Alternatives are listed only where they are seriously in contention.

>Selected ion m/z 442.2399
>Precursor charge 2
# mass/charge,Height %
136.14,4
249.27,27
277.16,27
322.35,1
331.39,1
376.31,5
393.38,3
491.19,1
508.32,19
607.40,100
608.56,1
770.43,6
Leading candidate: IYVDAFR
Certainty: confident
Next best: none close
Elemental formula: C42H62N10O11
Precursor mass error: +6.0 ppm
Matched intensity: 96%
Protein: Glucoamylase (M408DRAFT_328496, A0A0C2WVD7)
Order not shown by the fragments: F6-R7
Peak annotations:
136.14 → Y immonium
249.27 → a(2)
277.16 → b(2)
322.35 → y(2)
393.38 → y(3)
508.32 → y(4)
607.40 → y(5)
608.56 → y(5) iso1
770.43 → y(6)

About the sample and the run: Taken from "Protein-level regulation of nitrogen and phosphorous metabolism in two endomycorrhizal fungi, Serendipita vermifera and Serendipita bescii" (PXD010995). The sample was obtained from Serendipita vermifera MAFF 305830. Sample details: method: 2D LC-MS/MS, LTQ Orbitrap. The enzyme used for digestion was trypsin. Expect fragment mass errors of up to 0.5 m/z.